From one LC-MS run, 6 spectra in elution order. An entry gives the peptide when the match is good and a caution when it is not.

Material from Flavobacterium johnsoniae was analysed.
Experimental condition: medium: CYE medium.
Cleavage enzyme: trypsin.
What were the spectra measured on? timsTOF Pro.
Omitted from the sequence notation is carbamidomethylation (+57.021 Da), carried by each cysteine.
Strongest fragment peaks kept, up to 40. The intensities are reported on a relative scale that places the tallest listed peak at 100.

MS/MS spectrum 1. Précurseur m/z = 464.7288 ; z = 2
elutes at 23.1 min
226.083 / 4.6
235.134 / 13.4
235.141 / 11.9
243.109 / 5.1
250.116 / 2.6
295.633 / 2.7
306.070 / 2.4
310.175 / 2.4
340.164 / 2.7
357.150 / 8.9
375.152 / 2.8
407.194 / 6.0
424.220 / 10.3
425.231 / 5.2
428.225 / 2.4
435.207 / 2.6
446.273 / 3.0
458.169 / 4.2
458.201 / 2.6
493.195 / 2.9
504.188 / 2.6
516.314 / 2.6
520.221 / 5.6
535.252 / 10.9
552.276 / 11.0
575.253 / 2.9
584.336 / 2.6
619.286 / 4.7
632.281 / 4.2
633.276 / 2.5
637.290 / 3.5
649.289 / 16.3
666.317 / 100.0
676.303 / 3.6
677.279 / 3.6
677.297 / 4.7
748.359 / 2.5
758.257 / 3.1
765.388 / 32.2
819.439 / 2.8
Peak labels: y2+ +YK at 310.175 | y3+ +N at 424.220 | y4+ +Q at 552.276 | y5+ +N at 666.317 | y6+ +V at 765.388 | b5+ at 619.286 | y3-NH3+ at 407.194 | y4-NH3+ at 535.252 | y5-NH3+ at 649.289 | y6-NH3+ at 748.359 | a2+ at 235.141 | internal NQ at 243.109 | internal NQN at 357.150
Peptide candidates:
- YVNQNYK - 0.99
Modifications: none; Molecular formula: C42H61N11O13; Error: -2.1 ppm; Explained intensity: 69%; Bond coverage: 5 of 6; Observed mass: 927.443 Da; Order not fixed by the main ion series: Y6-K7

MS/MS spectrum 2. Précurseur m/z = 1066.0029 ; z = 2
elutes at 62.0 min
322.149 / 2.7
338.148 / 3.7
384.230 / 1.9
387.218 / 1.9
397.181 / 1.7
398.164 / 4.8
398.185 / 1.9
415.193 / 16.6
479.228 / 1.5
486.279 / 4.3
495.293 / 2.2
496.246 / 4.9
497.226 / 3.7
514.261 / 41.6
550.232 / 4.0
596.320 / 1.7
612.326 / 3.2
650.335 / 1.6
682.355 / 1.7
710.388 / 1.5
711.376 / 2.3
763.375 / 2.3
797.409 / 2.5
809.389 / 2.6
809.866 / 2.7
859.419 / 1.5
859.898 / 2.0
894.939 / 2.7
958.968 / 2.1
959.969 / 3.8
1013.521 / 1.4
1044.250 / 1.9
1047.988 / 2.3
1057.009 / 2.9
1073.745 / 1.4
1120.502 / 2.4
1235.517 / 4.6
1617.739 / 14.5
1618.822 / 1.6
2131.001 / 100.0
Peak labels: y4+ at 550.232 | y10+ at 1120.502 | y11+ +N[+0.9840] at 1235.517 | y15+ at 1617.739 | y15++ at 809.389 | b4+ at 415.193 | b5+ +V at 514.261 | b7+ +PV at 710.388 | b8+ +S at 797.409 | b4-H2O+ at 397.181 | b4-NH3+ at 398.164 | b5-H2O+ at 496.246 | b5-NH3+ at 497.226 | precursor-H2O++ at 1057.009 | precursor+ at 2131.001
Peptide candidates:
- SQQAVPVSVN[+0.9840]GGDEIVEMDR - 0.40
- something unlisted - 0.60
Observed mass: 2129.991 Da

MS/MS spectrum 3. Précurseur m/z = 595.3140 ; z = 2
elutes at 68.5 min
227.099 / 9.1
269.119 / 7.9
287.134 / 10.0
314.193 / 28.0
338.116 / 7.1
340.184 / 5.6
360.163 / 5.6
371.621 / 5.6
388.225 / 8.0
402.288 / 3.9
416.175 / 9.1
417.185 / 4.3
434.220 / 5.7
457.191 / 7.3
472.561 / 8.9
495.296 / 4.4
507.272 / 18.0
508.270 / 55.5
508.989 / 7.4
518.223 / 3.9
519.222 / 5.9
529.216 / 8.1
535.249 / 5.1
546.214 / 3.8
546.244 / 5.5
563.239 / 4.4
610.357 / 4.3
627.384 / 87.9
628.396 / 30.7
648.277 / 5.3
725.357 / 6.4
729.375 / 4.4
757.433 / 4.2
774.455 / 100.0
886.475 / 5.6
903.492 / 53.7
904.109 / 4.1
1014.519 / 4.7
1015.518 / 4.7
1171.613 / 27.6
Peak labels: y5+ at 627.384 | y5++ at 314.193 | y6+ +F at 774.455 | y7+ +E at 903.492 | b3+ +GTQ at 287.134 | b4+ +E at 416.175 | b5+ +F at 563.239 | b9+ at 1015.518 | y5-NH3+ at 610.357 | y6-NH3+ at 757.433 | y7-NH3+ at 886.475 | y8-NH3+ at 1014.519 | y8-H2O++ at 507.272 | b5-NH3+ at 546.214 | a5+ at 535.249 | internal PEI at 340.184
Peptide candidates:
- GTQEFPEILR - 0.80
- something unlisted - 0.20
Observed mass: 1188.613 Da

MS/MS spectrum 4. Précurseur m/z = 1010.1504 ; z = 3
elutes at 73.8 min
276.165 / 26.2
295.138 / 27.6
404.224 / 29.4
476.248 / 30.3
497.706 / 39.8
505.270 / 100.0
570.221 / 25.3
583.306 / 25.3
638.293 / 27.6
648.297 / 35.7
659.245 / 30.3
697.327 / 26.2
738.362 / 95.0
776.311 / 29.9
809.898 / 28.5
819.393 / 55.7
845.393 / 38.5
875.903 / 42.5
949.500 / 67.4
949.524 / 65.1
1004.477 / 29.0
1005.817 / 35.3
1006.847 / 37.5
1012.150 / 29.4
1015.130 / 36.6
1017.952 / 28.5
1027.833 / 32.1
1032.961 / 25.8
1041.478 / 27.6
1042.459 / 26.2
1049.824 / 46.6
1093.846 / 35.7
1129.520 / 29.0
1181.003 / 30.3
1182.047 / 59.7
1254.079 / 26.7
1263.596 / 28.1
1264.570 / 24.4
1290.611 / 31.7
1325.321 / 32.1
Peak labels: y2+ +TR at 276.165 | y3+ +Q at 404.224 | y4+ +T at 505.270 | y8+ at 949.500 | b6+ at 659.245 | b16++ at 875.903 | y14-H2O++ at 809.898 | b12-H2O++ at 638.293 | b23-NH3++ at 1254.079 | precursor-NH3+++ at 1004.477
Peptide candidates:
- DAN[+0.9840]GHYYGISTIVTQENTNPLAYTQTR - 0.55
- something unlisted - 0.45
Observed mass: 3027.429 Da

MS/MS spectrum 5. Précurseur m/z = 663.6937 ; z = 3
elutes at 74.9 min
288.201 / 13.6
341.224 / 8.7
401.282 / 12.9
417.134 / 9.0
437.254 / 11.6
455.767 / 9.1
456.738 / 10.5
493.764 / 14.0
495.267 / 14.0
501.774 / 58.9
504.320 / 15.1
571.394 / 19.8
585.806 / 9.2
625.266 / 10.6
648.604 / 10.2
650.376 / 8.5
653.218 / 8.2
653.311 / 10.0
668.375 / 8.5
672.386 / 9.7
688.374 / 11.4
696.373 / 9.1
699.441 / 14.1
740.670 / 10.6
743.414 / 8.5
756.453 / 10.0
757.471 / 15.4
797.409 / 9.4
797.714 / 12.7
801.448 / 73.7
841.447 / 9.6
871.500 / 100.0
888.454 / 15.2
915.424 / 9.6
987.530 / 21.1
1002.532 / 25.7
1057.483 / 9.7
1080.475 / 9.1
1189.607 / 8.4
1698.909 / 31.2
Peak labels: y2+ +IR at 288.201 | y3+ +L at 401.282 | y5+ +GI at 571.394 | y6+ +Q at 699.441 | y8+ +N[+0.9840]G at 871.500 | y9+ +M at 1002.532 | y9++ at 501.774 | b6+ at 688.374 | b7+ +L at 801.448 | b8+ +W at 987.530 | internal PAEVLW at 696.373
Peptide candidates:
- YKPAEVLWMN[+0.9840]GQGILIR - 0.95
Modifications: deamidation on N10; Molecular formula: C92H145N23O24S; Error: +2.0 ppm; Explained intensity: 52%; Bond coverage: 8 of 16; Observed mass: 1988.059 Da; Order not fixed by the main ion series: Y1-V6, N10-G11, G13-I14, I16-R17

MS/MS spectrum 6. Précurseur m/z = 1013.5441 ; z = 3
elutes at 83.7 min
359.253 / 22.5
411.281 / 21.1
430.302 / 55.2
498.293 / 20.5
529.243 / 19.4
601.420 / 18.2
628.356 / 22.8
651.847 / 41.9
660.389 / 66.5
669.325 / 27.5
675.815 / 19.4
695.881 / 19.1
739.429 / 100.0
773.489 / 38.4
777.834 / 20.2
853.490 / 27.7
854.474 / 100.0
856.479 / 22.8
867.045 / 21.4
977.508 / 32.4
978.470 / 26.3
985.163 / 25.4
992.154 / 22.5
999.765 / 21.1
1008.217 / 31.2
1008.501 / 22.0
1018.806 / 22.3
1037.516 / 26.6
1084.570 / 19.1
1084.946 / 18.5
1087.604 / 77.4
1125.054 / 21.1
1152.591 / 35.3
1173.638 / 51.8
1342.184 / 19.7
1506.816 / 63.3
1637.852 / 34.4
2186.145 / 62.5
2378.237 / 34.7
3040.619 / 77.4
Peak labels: y4+ at 430.302 | y6+ +TE at 660.389 | y7+ +I at 773.489 | y10+ +GQ[+0.9840]Q at 1087.604 | y12++ +QS at 651.847 | y20+ at 2186.145 | b7+ at 739.429 | b8+ +N at 853.490 | b14+ at 1506.816 | b15+ +M at 1637.852 | y20-H2O++ at 1084.570
Peptide candidates:
- VALQDVINPLTNEVMVQSGQ[+0.9840]QITEAIVK - 0.25
- VALQDVINPLTNEVMVQSGQQ[+0.9840]ITEAIVK - 0.25
- VALQDVINPLTNEVMVQSGQQITEAIVK picked at isotope +1 - 0.20
- VALQDVINPLTNEVMVQ[+0.9840]SGQQITEAIVK - 0.20
Observed mass: 3037.610 Da